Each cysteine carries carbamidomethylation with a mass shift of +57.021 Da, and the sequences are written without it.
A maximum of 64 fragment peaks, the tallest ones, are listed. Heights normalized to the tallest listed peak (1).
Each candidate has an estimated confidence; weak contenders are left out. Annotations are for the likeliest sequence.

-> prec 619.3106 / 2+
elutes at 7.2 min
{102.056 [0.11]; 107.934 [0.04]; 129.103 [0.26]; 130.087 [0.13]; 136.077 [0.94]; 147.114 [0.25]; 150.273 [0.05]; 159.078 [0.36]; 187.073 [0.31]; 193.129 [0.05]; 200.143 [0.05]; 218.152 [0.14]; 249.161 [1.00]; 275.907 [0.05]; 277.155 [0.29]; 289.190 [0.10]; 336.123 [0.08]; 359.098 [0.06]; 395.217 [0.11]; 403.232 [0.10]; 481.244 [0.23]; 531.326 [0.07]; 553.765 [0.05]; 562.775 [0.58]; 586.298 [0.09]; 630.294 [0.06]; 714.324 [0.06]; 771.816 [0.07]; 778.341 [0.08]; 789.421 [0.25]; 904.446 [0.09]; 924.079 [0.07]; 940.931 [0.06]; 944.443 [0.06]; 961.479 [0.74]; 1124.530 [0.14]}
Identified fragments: 129.103 [y1-18], 130.087 [y1-17], 136.077 [immonium Y], 147.114 [y1], 200.143 [y2-18], 218.152 [y2], 249.161 [a2], 277.155 [b2], 289.190 [y3], 336.123 [int. YGD], 395.217 [y8^2], 403.232 [y4], 481.244 [y10^2], 531.326 [y5], 553.765 [y11-18^2], 562.775 [y11^2], 789.421 [y8], 904.446 [y9], 944.443 [y10-17], 961.479 [y10], 1124.530 [y11]
Possible identities:
* IYGDGSNKNAAK, 99%
Modifications: none | Chemical formula: C52H84N16O19 | Calculated monoisotopic mass: 1236.6099 Da | Precursor error: -2.6 ppm | Share of listed intensity explained: 79% | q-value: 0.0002 | Protein: Uncharacterized protein (Mp_7g04100, A0AAF6BVZ3) | Neutral mass: 1236.607 Da

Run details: Sample from Marchantia polymorpha. Streptavidin or Myc-Trap pulldown, on-bead trypsin digestion, stage-tip desalting; nanoLC C18 (EASY-nLC) coupled to Q Exactive (Plus), DDA Top10/Top15 HCD. Cleaved with trypsin. Mass spectrometer: Q Exactive. Fragmentation method: HCD.